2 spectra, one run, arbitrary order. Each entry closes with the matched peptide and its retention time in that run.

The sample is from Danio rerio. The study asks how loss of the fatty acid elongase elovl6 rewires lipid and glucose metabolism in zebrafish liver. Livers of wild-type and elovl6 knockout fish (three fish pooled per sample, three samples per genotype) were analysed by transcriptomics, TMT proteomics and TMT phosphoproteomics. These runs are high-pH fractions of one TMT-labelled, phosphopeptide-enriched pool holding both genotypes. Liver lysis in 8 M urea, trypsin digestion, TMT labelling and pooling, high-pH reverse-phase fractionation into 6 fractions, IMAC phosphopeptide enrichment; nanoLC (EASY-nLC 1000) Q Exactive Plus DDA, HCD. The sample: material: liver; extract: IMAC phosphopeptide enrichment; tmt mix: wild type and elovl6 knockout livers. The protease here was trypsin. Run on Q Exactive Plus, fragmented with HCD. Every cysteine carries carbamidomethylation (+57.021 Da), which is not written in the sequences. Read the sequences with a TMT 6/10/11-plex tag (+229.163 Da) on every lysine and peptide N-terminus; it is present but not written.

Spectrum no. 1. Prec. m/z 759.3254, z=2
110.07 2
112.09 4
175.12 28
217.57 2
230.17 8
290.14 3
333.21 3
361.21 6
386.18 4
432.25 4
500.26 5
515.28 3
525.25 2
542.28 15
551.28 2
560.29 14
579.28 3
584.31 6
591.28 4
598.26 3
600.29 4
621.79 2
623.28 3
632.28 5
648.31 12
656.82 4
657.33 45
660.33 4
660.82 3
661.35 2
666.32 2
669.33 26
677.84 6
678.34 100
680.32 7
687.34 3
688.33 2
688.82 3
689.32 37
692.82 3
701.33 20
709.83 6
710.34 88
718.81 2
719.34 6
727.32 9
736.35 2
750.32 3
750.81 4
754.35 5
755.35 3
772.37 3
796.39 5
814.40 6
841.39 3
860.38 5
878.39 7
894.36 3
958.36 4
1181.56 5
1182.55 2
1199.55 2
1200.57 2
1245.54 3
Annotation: [(112.09, "imm(R-NH3)"), (175.12, "y1"), (230.17, "cleaved tag"), (290.14, "y2"), (333.21, "a1"), (361.21, "b1"), (386.18, "int(DGGR)"), (432.25, "b2"), (515.28, "b3-CH4SO"), (542.28, "y5-H2O"), (551.28, "a3"), (560.29, "y5"), (579.28, "b3"), (598.26, "int(PDGGRD)"), (623.28, "b10-H3PO4 2+"), (710.34, "prec-H3PO4 2+"), (727.32, "prec-CH4SO 2+"), (750.32, "prec-H2O 2+"), (750.81, "prec-NH3 2+"), (754.35, "y7-H2O"), (755.35, "y7-NH3"), (772.37, "y7"), (841.39, "y8-H3PO4"), (860.38, "b6-H3PO4"), (894.36, "b6-CH4SO"), (958.36, "b6")]
Call: MAM(ox)S(ph)PDGGRDR [98%]
RT (min): 12.9

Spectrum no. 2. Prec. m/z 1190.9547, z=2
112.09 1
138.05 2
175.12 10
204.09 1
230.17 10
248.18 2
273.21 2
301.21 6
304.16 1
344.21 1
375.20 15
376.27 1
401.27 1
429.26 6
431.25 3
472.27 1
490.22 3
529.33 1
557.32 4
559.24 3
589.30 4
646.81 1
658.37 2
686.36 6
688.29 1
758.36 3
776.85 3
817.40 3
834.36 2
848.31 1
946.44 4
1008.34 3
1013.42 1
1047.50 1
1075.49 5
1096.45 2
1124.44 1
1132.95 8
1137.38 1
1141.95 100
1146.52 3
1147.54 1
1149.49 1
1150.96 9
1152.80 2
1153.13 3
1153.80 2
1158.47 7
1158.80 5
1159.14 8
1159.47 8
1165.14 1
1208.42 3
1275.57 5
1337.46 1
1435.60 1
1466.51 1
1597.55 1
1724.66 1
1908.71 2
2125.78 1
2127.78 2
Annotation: [(112.09, "imm(R-NH3)"), (175.12, "y1"), (230.17, "cleaved tag"), (273.21, "a1"), (301.21, "b1"), (304.16, "y2"), (375.20, "y3"), (401.27, "a2"), (429.26, "b2"), (490.22, "y4"), (529.33, "a3"), (557.32, "b3"), (559.24, "y5-H3PO4"), (658.37, "a4"), (686.36, "b4"), (688.29, "y6-H3PO4"), (817.40, "b5"), (848.31, "y7-H3PO4"), (946.44, "b6"), (1008.34, "y8-H3PO4"), (1047.50, "a7"), (1075.49, "b7"), (1137.38, "y9-H3PO4"), (1141.95, "prec-H3PO4 2+"), (1146.52, "b8"), (1208.42, "y10-H3PO4"), (1275.57, "b9"), (1337.46, "y11-H3PO4"), (1435.60, "b10"), (1466.51, "y12-H3PO4"), (1597.55, "y13-H3PO4"), (1724.66, "b12"), (1908.71, "b14-H3PO4")]
Call: AQQEMEEAECCES(ph)DAER [99%]
RT (min): 24.4